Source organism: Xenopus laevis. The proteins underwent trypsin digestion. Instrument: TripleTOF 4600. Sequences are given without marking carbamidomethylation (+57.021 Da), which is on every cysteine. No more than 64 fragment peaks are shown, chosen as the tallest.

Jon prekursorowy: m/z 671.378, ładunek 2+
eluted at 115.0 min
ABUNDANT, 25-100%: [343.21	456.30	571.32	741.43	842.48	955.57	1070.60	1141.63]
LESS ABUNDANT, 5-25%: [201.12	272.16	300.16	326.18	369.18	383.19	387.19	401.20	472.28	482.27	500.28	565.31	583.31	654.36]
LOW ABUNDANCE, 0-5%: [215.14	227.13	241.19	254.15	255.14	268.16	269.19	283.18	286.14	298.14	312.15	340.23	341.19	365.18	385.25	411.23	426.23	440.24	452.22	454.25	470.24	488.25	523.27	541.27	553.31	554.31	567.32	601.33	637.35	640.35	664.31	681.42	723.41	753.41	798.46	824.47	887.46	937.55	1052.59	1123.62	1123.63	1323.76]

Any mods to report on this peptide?
No modification to report.

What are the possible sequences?
SLADLTAVDIPAR
Estimated confidence: firm

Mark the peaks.
y3 = 343.21, y4 = 456.30, y5 = 571.32, y7 = 741.43, y8 = 842.48, y9 = 955.57, y10 = 1070.60, y11 = 1141.63, b2 = 201.12, b3 = 272.16, b4 = 387.19, b5 = 500.28, b6 = 601.33, y3-NH3 = 326.18, y5-H2O = 553.31, y5-NH3 = 554.31, y7-H2O = 723.41, y8-H2O = 824.47, y9-H2O = 937.55, y10-H2O = 1052.59, y11-H2O = 1123.62, b3-H2O = 254.15, b4-H2O = 369.18, b5-H2O = 482.27, b6-H2O = 583.31, b7-H2O = 654.36, b8-H2O = 753.41, a5 = 472.28, int(AVD) = 286.14, int(LAD) = 300.16, int(LTAV) = 385.25, int(ADLT) = 401.20

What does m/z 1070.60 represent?
It is y10 at m/z 1070.60: the last 10 residues (DLTAVDIPAR), charge 1+.

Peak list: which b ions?
b2, b3, b4, b5 and b6.